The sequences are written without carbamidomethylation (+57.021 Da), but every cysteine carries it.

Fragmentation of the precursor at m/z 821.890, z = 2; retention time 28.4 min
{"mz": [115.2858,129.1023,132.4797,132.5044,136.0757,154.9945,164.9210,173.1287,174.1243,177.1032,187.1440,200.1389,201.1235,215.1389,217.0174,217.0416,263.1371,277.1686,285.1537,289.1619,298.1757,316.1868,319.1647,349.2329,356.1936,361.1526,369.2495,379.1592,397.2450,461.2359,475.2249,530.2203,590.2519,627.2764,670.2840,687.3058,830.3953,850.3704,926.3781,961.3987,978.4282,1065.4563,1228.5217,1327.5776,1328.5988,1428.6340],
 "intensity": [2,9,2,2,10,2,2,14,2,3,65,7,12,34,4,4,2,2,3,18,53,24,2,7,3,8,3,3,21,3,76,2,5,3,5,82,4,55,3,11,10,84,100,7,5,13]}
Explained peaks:
289.1619: y3
475.2249: y5
590.2519: y6
687.3058: y7
850.3704: y8
978.4282: y9
1065.4563: y10
1228.5217: y11
1428.6340: y13
215.1389: b2
316.1868: b3
670.2840: y7-NH3
961.3987: y9-NH3
298.1757: b3-H2O
397.2450: b4-H2O
187.1440: a2
173.1287: int. TV-CO
201.1235: int. TV
263.1371: int. VY
361.1526: int. YSQ-H2O
379.1592: int. YSQ
136.0757: Y immonium
First choice: TITVYSQYPDGEGGR (0.99)
Modified residues: none
Elemental formula: C71H107N19O26
Calculated mass: 1641.7635 Da
Explained intensity: 89%
Organism: Mus musculus
Neutral mass: 1641.765 Da
Termini: one end was not made by the enzyme
Order not fixed by the main ion series: T1-I2, G11-E12, G13-R15

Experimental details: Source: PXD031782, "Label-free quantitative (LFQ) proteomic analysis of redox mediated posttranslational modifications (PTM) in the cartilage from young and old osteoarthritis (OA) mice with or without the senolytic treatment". The sample was sourced from Mus musculus. The study asks whether intra-articular senolytic treatment (UBX0101, a p53/MDM2 interaction inhibitor) changes oxidative post-translational modifications (advanced glycation and lipoxidation end products) and protein abundance in knee joint cartilage of young and aged mice with surgically induced osteoarthritis. Young (10 week) and aged (19 month) male mice received anterior cruciate ligament transection and then vehicle or UBX0101 injections, and cartilage proteins were analysed by label-free proteomics. Cartilage digested with hyaluronidase and collagenase, sequential 1 M NaCl then guanidine HCl extraction, SDS-PAGE and trypsin digestion; label-free LC-MS/MS on Q Exactive HF with open search for oxidative PTMs. Sample details: strain: C57BL/6; material: knee joint cartilage; health: osteoarthritis (anterior cruciate ligament transection). Protease for the digest: trypsin. Note that the instrument was Q Exactive HF.